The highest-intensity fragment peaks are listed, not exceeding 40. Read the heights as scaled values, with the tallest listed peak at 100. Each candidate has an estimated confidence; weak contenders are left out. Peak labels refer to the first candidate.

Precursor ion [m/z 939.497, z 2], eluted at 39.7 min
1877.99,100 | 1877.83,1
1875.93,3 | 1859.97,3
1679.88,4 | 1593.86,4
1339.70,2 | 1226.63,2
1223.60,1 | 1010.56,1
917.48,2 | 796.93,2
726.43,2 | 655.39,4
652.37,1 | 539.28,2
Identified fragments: 539.28 = b6, 652.37 = b7, 655.39 = y7, 726.43 = y8, 796.93 = y16++, 1010.56 = y10, 1223.60 = b12, 1226.63 = y12, 1339.70 = y13, 1679.88 = y17, 1877.99 = precursor
Peptide matches:
1. TPSPGVITDFHAPGGLGVR, probability 90%
Modifications: none; Elemental formula: C84H132N24O25; Matched intensity: 90%; Species: Caulobacter vibrioides; Precursor neutral mass: 1876.979 Da; Termini: one end was not made by the enzyme

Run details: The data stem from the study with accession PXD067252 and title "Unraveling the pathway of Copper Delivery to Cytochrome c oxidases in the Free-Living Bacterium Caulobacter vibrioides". Biological source: Caulobacter vibrioides NA1000. The sample: strain: NA1000; material: whole cells. The digestion used trypsin. The experiment used timsTOF Pro as its mass spectrometer.